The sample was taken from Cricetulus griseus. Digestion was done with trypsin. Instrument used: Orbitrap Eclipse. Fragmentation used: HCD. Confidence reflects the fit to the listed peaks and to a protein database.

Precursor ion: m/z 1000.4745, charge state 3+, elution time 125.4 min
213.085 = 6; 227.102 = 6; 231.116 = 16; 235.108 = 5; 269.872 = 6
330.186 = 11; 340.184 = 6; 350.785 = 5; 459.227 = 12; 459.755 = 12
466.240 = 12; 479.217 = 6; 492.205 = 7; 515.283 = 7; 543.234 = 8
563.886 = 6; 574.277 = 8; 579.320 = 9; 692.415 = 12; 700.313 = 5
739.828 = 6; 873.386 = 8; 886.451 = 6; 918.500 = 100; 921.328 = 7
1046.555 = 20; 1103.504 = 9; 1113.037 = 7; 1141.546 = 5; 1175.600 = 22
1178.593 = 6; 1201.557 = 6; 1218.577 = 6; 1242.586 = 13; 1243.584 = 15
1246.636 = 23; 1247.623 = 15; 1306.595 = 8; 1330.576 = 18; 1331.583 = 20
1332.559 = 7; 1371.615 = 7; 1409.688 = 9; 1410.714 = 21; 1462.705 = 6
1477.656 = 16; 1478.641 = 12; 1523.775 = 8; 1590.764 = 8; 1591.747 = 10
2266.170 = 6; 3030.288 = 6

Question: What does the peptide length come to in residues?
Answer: It has 25 residues.

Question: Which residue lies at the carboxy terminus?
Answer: Arginine, written R.

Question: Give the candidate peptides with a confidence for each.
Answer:
- MVVEPSLQDDSEFLYAEQPELLQYR [very high]

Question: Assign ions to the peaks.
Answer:
466.240,y3 +QYR
579.320,y4 +L
692.415,y5 +L
918.500,y7 +PE
459.755,y7^2
1046.555,y8 +Q
1175.600,y9 +E
1246.636,y10 +A
1409.688,y11 +Y
231.116,b2 +MV
330.186,b3 +V
459.227,b4 +E
1201.557,b11
1330.576,b12 +E
1477.656,b13 +F
1590.764,b14 +L
227.102,internal EP
235.108,internal YA
340.184,internal PEL
492.205,internal YAEQ
1331.583,b12 13C